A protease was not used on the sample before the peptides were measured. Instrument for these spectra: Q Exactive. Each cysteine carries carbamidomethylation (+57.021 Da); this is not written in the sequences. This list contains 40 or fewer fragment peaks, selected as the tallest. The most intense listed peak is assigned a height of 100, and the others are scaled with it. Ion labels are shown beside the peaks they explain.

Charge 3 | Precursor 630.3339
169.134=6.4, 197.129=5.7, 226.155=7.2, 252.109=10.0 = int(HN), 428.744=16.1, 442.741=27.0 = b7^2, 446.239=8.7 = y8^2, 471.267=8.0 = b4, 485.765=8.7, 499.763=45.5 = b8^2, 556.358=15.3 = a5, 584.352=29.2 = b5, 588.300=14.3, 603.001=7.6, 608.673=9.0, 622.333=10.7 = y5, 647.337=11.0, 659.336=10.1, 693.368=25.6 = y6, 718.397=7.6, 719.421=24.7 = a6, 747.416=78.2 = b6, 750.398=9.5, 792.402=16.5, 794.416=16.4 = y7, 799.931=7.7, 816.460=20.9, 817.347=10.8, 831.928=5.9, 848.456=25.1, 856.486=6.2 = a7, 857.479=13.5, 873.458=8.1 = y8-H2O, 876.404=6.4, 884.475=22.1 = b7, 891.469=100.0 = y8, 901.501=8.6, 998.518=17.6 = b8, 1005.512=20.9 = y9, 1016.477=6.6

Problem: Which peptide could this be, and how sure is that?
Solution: SRVQIYHNPTANSFRV
Match probability: 99%

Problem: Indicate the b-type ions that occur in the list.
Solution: b4, b5, b6, b7 and b8.

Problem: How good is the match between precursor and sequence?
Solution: Referenced to the computed m/z of 630.3307, the error is +5.0 ppm.

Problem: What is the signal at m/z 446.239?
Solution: At m/z 446.239: y8^2, corresponding to the last 8 residues (PTANSFRV), charge 2+.

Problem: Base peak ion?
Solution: m/z 891.469 is due to y8, that is, the last 8 residues (PTANSFRV), charge 1+.